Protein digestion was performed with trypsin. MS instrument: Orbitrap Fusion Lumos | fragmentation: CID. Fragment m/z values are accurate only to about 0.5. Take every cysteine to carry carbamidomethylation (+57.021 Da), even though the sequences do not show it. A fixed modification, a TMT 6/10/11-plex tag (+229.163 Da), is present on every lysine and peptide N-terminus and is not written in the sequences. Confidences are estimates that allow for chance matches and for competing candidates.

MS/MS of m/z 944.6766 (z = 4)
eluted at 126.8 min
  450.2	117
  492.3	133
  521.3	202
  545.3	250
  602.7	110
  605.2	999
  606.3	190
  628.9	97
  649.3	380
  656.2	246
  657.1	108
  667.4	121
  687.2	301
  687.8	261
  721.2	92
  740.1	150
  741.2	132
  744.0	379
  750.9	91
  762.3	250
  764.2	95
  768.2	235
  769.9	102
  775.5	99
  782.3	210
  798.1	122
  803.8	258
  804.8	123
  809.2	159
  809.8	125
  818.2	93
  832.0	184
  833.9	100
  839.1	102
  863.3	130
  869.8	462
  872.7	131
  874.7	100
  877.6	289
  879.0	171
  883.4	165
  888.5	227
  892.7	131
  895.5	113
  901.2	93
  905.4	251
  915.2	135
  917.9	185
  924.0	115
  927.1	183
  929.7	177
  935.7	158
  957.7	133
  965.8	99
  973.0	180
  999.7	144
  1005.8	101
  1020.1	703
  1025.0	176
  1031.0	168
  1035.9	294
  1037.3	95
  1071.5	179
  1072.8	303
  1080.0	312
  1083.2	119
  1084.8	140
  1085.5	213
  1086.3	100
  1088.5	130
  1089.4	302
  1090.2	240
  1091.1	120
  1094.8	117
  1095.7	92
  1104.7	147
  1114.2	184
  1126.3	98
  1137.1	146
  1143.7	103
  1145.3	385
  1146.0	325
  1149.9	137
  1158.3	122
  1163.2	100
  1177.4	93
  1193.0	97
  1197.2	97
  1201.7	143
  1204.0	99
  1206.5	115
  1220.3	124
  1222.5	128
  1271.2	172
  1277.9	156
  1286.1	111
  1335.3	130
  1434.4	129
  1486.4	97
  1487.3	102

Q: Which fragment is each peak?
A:
  450.2 y3
  521.3 y4
  605.2 b3
  606.3 b3 M+1
  649.3 y5
  687.2 b10++
  744.0 b11++
  762.3 y6
  863.3 y7
  869.8 y15++
  1020.1 b15++
  1080.0 y18++
  1085.5 b16++
  1088.5 b7
  1089.4 y9
  1090.2 y9 M+1
  1114.2 b17++
  1145.3 y19++ or b8

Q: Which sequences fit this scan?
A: {"MMLPPECGDLLMEEYMGDTEDPETLQAQFR": "99%"}

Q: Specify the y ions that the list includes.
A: y3, y4, y5, y6, y7, y9, y15 and y18.

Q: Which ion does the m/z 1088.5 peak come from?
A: mz=1088.5; ion=b7; description=the first 7 residues (MMLPPEC), charge 1+